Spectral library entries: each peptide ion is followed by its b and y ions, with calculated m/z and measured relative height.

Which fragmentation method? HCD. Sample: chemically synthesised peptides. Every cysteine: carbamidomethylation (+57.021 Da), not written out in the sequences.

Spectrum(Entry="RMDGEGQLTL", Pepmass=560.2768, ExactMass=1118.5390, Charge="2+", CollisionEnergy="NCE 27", peak_list=[(132.102, 32, "y1"), (233.150, 56, "y2"), (288.149, 8, "b2"), (494.729, 46, "b9 2+"), (589.240, 24, "b5"), (646.261, 14, "b6"), (774.320, 100, "b7"), (887.404, 83, "b8"), (988.452, 23, "b9")])

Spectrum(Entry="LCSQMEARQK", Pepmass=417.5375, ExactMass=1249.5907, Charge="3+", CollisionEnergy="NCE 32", peak_list=[(147.113, 10, "y1"), (251.658, 7, "y4 2+"), (274.122, 19, "b2"), (275.171, 4, "y2"), (361.154, 3, "b3"), (381.700, 11, "y6 2+"), (431.272, 14, "y3"), (445.729, 9, "y7 2+"), (489.245, 53, "y8 2+"), (502.310, 58, "y4"), (552.750, 3, "b9 2+"), (569.261, 60, "y9 2+"), (631.352, 67, "y5"), (762.393, 100, "y6"), (890.451, 28, "y7"), (977.483, 10, "y8")])

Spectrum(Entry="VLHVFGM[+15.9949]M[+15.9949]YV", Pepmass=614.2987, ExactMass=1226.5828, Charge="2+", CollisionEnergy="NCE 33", peak_list=[(118.086, 10, "y1"), (281.150, 23, "y2"), (350.219, 58, "b3"), (400.710, 48, "b7 2+"), (449.287, 22, "b4"), (474.228, 9, "b8 2+"), (596.355, 13, "b5"), (653.377, 39, "b6"), (800.412, 100, "b7"), (947.448, 39, "b8"), (1110.511, 4, "b9")])

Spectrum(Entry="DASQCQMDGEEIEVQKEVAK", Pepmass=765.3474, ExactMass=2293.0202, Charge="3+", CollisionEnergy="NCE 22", peak_list=[(147.113, 2, "y1"), (187.071, 21, "b2"), (218.150, 2, "y2"), (274.103, 14, "b3"), (317.218, 1, "y3"), (402.162, 11, "b4"), (446.261, 1, "y4"), (465.766, 3, "y8 2+"), (522.308, 2, "y9 2+"), (562.193, 10, "b5"), (574.356, 1, "y5"), (586.830, 3, "y10 2+"), (679.862, 9, "y12 2+"), (690.251, 5, "b6"), (702.414, 1, "y6"), (737.375, 23, "y13 2+"), (801.483, 1, "y7"), (802.895, 31, "y14 2+"), (821.292, 3, "b7"), (866.925, 35, "y15 2+"), (930.525, 1, "y8"), (936.319, 1, "b8"), (946.940, 100, "y16 2+"), (1010.969, 17, "y17 2+"), (1043.609, 1, "y9"), (1054.485, 21, "y18 2+"), (1172.652, 1, "y10")])

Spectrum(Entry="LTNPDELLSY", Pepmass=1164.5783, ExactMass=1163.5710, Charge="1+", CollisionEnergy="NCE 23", peak_list=[(269.113, 1, "y2"), (329.182, 2, "b3"), (426.235, 1, "b4"), (495.281, 1, "y4"), (541.262, 5, "b5"), (624.324, 2, "y5"), (670.304, 28, "b6"), (783.388, 70, "b7"), (836.404, 49, "y7"), (896.472, 100, "b8"), (950.447, 16, "y8"), (983.504, 49, "b9"), (1051.494, 1, "y9")])

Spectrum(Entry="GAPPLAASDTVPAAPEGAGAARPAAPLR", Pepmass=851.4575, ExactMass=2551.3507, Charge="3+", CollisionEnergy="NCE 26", peak_list=[(129.066, 3, "b2"), (175.119, 8, "y1"), (226.119, 13, "b3"), (323.171, 3, "b4"), (385.256, 2, "y3"), (436.255, 11, "b5"), (507.293, 45, "b6"), (554.323, 3, "y12 2+"), (578.330, 63, "b7"), (624.383, 4, "y6"), (665.362, 5, "b8"), (667.370, 6, "y14 2+"), (702.889, 3, "y15 2+"), (738.408, 1, "y16 2+"), (780.389, 4, "b9"), (786.934, 54, "y17 2+"), (836.468, 7, "y18 2+"), (881.436, 2, "b10"), (886.992, 12, "y19 2+"), (944.505, 9, "y20 2+"), (980.505, 5, "b11"), (988.021, 100, "y21 2+"), (1023.540, 67, "y22 2+"), (1059.059, 13, "y23 2+"), (1115.601, 5, "y24 2+"), (1164.127, 16, "y25 2+")])

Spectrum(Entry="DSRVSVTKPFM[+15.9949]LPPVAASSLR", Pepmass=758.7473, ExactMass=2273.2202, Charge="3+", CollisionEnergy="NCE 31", peak_list=[(175.119, 7, "y1"), (288.203, 2, "y2"), (359.167, 4, "b3"), (400.735, 7, "y8 2+"), (449.261, 64, "y9 2+"), (458.236, 3, "b4"), (462.267, 2, "y4"), (485.769, 2, "b9 2+"), (533.304, 3, "y5"), (559.304, 4, "b10 2+"), (604.341, 7, "y6"), (632.821, 5, "b11 2+"), (644.336, 11, "b6"), (689.363, 13, "b12 2+"), (701.382, 8, "y13 2+"), (703.410, 3, "y7"), (737.890, 4, "b13 2+"), (745.384, 15, "b7"), (765.429, 4, "y14 2+"), (786.416, 2, "b14 2+"), (800.462, 29, "y8"), (873.479, 24, "b8"), (897.515, 100, "y9"), (970.532, 3, "b9"), (1010.599, 11, "y10"), (1117.600, 1, "b10"), (1157.635, 4, "y11"), (1304.703, 2, "y12"), (1377.719, 5, "b12"), (1401.756, 2, "y13")])

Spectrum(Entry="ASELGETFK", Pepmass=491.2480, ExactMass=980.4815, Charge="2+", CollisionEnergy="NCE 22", peak_list=[(147.113, 36, "y1"), (159.076, 63, "b2"), (288.119, 39, "b3"), (395.229, 13, "y3"), (401.203, 23, "b4"), (455.729, 23, "y8 2+"), (581.293, 100, "y5"), (694.377, 67, "y6"), (823.420, 62, "y7"), (910.452, 24, "y8")])

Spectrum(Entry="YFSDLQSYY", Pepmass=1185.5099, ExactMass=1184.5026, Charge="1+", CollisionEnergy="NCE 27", peak_list=[(182.081, 12, "y1"), (311.139, 59, "b2"), (345.145, 30, "y2"), (398.171, 30, "b3"), (432.177, 10, "y3"), (513.198, 100, "b4"), (560.235, 45, "y4"), (626.282, 87, "b5"), (673.319, 11, "y5"), (754.341, 73, "b6"), (788.346, 7, "y6"), (841.373, 58, "b7"), (1004.436, 88, "b8"), (1022.447, 13, "y8")])